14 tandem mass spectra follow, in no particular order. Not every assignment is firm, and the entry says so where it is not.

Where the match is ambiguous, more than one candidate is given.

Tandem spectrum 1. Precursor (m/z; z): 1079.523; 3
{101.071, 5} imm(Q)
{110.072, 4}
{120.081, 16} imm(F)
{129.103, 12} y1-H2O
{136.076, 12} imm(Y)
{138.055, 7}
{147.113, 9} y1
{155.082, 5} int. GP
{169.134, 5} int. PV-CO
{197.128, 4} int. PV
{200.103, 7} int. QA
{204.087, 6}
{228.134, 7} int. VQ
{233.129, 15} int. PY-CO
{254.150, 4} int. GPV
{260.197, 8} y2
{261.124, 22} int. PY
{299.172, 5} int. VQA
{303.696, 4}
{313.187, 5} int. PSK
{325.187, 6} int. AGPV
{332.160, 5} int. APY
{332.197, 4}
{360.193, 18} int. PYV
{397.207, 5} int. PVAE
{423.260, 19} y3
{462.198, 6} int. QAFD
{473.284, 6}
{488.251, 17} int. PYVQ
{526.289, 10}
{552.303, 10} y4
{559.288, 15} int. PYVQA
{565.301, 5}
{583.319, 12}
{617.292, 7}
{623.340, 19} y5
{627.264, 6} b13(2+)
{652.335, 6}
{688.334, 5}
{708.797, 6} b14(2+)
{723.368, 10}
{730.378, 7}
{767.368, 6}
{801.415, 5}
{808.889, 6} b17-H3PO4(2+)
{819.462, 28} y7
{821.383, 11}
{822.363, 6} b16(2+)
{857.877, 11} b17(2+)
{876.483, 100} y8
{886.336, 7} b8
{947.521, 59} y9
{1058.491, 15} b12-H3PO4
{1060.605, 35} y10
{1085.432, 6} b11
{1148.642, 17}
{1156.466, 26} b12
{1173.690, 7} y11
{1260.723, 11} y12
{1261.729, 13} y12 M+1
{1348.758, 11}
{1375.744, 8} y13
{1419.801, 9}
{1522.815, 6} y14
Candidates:
  GYADS[Phospho]PSKAGAAPYVQAFDSLLAGPVAEYLK | fairly confident
  GYADSPS[Phospho]KAGAAPYVQAFDSLLAGPVAEYLK | doubtful
Protein match: Adenylyl cyclase-associated protein 1 (CAP1, Q01518); Position in protein: 30-60; Species: Homo sapiens

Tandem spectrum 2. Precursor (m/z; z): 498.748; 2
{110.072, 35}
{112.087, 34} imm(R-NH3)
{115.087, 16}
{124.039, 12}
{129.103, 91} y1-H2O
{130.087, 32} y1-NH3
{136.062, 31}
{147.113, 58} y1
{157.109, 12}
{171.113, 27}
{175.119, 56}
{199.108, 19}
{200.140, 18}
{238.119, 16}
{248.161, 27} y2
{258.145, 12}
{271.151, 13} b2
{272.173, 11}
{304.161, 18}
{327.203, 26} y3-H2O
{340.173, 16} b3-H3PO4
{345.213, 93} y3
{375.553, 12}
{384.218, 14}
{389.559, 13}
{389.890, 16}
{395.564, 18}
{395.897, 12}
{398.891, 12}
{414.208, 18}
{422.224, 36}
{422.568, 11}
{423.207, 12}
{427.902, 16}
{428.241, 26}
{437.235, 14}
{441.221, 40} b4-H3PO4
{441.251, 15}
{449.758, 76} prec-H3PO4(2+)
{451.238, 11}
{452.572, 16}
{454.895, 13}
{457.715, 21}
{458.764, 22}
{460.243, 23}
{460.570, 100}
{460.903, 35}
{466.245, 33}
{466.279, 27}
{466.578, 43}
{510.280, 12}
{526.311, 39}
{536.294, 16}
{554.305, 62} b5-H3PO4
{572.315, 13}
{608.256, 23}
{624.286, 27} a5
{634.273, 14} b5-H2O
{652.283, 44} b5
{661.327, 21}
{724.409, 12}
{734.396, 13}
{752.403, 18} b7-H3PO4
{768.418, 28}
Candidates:
  RNS[Phospho]TIPTK | fairly confident
  RNST[Phospho]IPTK | doubtful

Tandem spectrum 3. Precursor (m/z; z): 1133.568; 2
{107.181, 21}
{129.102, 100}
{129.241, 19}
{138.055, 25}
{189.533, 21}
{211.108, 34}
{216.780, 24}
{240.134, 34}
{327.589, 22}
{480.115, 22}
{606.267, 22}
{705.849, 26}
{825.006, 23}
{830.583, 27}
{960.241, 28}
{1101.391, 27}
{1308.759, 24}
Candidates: not identified

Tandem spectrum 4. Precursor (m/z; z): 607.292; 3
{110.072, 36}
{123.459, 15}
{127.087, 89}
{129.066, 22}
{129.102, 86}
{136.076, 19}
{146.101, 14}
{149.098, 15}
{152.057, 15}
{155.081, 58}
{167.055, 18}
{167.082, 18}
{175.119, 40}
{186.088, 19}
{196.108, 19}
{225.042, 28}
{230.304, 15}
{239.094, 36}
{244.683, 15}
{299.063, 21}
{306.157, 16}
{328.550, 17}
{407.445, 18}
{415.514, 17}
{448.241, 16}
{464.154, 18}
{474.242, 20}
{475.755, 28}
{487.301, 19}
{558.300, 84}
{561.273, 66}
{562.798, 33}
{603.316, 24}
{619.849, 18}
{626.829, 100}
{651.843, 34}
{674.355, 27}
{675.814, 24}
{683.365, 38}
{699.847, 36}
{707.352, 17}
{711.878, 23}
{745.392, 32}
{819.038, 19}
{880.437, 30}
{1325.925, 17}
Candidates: unknown

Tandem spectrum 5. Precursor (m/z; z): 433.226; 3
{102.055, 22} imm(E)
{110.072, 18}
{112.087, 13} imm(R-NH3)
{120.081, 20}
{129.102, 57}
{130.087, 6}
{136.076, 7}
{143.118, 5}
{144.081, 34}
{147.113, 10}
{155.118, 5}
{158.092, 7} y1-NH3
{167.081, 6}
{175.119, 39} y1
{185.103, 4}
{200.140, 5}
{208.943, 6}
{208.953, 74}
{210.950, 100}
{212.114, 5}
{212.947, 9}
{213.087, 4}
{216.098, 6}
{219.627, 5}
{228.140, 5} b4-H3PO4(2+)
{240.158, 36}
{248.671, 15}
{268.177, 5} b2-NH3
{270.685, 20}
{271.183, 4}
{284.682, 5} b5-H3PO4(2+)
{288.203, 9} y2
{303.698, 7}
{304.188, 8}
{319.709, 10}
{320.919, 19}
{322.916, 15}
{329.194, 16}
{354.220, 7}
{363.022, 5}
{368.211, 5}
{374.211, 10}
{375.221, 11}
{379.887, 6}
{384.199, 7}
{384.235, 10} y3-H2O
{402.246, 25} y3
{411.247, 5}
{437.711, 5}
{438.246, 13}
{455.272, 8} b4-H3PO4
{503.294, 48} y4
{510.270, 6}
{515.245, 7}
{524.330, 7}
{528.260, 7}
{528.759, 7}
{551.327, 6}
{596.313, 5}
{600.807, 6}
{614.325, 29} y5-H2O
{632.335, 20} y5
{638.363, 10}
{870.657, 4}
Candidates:
  KRTS[Phospho]IETNIR | leaning
  KRT[Phospho]SIETNIR | doubtful

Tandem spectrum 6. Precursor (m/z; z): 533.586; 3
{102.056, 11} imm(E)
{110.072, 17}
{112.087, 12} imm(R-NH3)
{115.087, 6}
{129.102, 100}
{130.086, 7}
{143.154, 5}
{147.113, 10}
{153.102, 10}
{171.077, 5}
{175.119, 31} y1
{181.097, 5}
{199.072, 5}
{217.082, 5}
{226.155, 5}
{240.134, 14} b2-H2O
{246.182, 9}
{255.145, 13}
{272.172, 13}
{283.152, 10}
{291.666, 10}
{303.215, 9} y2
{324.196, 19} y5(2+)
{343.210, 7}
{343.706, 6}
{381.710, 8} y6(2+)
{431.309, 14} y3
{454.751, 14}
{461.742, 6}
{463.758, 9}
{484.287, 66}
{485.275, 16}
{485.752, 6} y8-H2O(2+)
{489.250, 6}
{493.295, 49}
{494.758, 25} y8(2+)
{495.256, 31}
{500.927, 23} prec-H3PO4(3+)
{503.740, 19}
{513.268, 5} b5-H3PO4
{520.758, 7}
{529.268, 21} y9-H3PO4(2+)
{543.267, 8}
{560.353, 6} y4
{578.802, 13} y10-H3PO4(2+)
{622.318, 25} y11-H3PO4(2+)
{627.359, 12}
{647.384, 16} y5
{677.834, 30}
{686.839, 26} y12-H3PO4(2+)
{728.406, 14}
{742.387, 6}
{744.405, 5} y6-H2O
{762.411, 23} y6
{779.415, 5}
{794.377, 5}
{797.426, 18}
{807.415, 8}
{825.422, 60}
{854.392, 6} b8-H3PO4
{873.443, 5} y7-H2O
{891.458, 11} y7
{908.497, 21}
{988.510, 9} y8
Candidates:
  KESVS[Phospho]PEDSEKKR | confident
Protein match: Replication factor C subunit 1 (RFC1, P35251); Position in protein: 364-376; Species: Homo sapiens

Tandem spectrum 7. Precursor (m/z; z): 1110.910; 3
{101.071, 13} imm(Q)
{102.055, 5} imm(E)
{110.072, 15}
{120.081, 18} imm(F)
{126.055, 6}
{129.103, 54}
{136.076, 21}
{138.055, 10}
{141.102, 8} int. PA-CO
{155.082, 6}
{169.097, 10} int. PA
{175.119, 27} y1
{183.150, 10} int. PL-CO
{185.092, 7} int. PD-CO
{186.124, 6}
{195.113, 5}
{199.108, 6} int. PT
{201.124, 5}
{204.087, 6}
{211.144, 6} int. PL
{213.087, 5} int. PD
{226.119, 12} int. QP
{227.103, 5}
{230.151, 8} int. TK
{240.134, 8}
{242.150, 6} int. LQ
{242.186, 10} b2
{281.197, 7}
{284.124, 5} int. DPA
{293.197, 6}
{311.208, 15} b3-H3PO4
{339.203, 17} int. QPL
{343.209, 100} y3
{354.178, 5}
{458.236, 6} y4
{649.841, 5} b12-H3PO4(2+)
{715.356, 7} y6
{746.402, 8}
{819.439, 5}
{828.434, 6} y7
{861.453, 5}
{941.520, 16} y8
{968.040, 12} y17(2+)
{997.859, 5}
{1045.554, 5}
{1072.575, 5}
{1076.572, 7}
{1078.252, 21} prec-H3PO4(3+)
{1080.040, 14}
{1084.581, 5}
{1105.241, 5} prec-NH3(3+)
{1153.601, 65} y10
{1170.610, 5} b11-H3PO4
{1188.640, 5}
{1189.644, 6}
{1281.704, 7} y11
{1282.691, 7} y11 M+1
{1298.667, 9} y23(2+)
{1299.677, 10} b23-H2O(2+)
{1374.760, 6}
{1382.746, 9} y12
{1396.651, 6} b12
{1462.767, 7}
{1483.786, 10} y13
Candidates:
  KLS[Phospho]PTKEAFGEQPLQLTTKPDLLAWDPAR | fairly confident
Protein match: E3 SUMO-protein ligase CBX4 (CBX4, O00257); Position in protein: 347-375; Species: Homo sapiens

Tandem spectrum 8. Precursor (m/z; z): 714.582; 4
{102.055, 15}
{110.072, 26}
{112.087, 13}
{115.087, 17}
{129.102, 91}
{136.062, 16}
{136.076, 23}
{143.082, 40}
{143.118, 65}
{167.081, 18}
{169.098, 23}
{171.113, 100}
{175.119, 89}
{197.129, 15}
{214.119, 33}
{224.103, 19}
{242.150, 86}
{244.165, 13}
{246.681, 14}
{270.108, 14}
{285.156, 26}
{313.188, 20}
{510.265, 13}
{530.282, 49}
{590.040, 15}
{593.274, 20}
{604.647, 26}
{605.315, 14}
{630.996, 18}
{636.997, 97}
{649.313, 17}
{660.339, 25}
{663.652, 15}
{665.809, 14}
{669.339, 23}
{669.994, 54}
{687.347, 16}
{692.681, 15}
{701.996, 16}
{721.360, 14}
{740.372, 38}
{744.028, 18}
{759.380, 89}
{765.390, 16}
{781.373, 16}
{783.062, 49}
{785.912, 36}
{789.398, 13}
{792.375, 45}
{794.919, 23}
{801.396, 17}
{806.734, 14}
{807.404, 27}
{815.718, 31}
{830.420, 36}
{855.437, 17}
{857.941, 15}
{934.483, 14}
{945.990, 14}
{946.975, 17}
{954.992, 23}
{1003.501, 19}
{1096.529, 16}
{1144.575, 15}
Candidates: none found

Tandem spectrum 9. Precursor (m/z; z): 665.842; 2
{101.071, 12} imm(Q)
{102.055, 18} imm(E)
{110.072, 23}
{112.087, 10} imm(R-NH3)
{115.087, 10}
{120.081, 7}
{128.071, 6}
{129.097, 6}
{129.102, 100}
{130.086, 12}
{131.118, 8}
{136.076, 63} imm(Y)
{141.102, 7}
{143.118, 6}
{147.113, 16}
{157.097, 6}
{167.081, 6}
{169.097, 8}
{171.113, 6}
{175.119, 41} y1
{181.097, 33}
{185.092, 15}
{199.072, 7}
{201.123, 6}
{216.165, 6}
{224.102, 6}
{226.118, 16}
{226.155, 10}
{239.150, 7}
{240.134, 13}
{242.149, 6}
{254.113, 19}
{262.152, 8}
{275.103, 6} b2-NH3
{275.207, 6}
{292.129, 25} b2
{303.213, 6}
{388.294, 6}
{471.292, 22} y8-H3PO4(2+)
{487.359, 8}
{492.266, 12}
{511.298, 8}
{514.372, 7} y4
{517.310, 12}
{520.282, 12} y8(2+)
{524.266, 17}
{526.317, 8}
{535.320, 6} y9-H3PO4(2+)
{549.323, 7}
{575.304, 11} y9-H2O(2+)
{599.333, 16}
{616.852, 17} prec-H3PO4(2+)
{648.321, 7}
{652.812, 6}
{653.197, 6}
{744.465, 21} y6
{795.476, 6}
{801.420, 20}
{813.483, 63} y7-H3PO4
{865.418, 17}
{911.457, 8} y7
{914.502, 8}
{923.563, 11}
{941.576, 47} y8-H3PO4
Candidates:
  YQKS[Phospho]TELLIR | fairly confident

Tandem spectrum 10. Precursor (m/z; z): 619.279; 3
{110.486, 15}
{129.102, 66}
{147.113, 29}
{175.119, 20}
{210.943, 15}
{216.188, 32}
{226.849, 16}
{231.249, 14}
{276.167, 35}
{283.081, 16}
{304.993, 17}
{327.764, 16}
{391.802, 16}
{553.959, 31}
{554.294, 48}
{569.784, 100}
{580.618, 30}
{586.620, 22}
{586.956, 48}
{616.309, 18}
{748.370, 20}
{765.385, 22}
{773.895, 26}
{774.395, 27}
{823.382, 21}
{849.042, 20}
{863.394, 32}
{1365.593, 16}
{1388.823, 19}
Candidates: unidentified

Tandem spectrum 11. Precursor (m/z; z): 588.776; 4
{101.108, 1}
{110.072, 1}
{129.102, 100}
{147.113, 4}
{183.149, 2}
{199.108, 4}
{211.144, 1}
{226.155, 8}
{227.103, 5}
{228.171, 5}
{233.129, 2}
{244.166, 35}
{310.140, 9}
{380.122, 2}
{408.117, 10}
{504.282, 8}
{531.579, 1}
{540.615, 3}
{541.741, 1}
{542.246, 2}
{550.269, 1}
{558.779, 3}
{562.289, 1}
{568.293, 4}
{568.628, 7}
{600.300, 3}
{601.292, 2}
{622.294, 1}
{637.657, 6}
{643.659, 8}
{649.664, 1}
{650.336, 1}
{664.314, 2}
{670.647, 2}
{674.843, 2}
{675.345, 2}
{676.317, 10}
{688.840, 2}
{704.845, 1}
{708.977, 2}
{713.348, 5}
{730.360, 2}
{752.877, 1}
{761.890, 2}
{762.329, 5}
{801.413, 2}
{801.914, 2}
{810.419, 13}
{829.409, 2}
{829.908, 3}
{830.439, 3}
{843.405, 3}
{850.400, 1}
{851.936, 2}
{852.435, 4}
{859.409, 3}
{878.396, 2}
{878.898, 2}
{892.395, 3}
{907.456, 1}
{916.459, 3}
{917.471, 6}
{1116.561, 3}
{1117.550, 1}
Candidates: none found

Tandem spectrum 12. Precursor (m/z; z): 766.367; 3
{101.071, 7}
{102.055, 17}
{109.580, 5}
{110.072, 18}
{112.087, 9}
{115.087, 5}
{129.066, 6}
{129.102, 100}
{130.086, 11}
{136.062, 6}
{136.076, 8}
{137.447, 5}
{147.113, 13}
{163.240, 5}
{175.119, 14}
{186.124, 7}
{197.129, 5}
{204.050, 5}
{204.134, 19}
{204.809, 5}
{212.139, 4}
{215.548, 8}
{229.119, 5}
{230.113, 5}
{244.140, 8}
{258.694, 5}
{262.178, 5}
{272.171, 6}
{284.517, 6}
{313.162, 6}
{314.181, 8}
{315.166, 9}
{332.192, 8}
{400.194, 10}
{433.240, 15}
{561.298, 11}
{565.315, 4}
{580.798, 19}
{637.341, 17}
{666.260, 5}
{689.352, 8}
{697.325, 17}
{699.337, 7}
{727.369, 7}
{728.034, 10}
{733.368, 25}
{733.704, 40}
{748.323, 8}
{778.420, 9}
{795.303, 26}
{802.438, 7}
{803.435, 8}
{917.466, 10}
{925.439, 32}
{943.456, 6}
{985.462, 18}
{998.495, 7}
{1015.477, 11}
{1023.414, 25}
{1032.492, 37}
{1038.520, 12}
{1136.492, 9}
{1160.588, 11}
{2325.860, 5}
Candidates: none found

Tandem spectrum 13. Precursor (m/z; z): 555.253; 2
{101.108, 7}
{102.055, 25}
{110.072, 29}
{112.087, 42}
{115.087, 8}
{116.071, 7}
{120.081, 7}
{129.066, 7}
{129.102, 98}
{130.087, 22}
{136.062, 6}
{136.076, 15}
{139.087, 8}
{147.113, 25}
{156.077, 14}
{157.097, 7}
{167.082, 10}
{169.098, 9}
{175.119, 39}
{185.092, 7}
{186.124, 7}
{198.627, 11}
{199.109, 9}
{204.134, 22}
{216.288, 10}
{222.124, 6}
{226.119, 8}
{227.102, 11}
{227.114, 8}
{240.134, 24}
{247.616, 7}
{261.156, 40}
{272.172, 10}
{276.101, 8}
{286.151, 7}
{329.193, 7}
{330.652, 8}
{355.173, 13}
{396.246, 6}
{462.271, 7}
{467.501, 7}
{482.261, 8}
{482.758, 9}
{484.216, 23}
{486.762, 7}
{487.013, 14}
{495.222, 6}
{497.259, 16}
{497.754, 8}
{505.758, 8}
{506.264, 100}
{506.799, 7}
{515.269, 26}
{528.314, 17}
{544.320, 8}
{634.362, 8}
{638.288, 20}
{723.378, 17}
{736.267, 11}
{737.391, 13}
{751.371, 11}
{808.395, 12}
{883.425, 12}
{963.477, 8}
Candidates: not identified

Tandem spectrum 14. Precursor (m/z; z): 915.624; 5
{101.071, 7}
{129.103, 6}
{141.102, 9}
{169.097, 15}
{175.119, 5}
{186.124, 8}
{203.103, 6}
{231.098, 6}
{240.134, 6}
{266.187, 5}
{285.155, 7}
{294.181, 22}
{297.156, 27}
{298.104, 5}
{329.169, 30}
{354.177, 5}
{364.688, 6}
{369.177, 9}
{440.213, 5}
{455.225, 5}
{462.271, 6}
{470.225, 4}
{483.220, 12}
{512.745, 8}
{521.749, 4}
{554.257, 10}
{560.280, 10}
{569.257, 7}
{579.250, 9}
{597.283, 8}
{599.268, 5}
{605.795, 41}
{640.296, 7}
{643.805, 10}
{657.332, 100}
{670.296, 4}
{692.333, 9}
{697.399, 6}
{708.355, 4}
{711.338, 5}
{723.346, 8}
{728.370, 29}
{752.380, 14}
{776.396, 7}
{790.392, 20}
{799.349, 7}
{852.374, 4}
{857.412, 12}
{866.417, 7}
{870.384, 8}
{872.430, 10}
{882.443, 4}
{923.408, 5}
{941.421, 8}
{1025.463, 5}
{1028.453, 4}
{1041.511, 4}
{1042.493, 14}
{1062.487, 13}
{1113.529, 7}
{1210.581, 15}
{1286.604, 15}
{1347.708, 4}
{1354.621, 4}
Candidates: none found

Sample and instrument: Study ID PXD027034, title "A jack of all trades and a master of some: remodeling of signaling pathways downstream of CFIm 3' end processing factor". The biological source of the sample is Homo sapiens. Instrument | Q Exactive HF.